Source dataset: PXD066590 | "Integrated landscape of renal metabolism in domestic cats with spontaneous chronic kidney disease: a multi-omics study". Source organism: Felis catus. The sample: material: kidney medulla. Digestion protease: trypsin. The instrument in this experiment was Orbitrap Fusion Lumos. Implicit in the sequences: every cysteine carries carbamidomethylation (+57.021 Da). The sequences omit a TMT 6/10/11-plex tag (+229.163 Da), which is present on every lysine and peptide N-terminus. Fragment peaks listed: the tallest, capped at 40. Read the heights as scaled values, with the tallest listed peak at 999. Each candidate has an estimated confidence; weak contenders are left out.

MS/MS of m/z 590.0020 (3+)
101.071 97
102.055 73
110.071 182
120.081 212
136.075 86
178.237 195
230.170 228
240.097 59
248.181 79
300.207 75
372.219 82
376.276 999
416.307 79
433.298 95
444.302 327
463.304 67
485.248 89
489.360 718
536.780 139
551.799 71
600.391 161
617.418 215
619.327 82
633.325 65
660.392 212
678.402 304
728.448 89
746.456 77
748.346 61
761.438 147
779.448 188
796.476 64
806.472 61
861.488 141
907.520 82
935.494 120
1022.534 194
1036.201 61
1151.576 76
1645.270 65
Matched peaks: 376.276 (y1 +K) | 489.360 (y2 +L) | 617.418 (y3 +Q) | 746.456 (y4 +E) | 861.488 (y5 +D) | 444.302 (b2 +TI) | 678.402 (b4 +FS) | 779.448 (b5 +T) | 1022.534 (b7 +QD) | 1151.576 (b8 +E) | 600.391 (y3-NH3) | 728.448 (y4-H2O) | 660.392 (b4-H2O) | 761.438 (b5-H2O) | 416.307 (a2) | 101.071 (imm(Q)) | 102.055 (imm(E)) | 120.081 (imm(F)) | 230.170 (tag ion)
Proposed peptide: TIFSTQDEQLK (prob. 0.99)
Molecular formula: C73[13C]8H132N16[15N]2O25
Calculated mass: 1766.9820 Da
Precursor error: +1.2 ppm
Backbone bonds with an ion: 8 of 10
Protein: Phytanoyl-CoA dioxygenase domain-containing protein 1 (PHYHD1, A0ABI8AJ49)
Organism: Felis catus
Residues the ladder does not order: T1-I2, F3-S4